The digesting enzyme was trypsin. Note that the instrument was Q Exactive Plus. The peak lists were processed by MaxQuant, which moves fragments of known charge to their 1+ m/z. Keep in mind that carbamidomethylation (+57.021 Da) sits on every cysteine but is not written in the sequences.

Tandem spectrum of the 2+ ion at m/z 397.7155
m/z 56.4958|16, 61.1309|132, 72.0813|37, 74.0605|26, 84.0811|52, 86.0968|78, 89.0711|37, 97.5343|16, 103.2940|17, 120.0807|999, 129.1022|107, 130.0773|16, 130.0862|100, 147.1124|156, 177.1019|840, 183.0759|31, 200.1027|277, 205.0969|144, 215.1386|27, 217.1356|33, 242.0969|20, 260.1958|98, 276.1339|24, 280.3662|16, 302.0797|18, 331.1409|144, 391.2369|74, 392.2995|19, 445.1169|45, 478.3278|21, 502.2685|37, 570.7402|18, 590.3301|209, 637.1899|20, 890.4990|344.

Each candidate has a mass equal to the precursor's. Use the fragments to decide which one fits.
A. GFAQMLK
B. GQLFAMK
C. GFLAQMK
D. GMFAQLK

Candidate A.

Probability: 0.98
Annotated peaks: {"y1+": 147.11, "y2+": 260.20, "y3+": 391.24, "y5+": 590.33, "b2+": 205.10, "b3+": 276.13, "y1-H2O+": 129.10, "y1-NH3+": 130.09, "y4-NH3+": 502.27, "a2+": 177.10, "int. AQ": 200.10, "int. AQM": 331.14, "K-NH3 immonium": 84.08, "L/I immonium": 86.10, "F immonium": 120.08}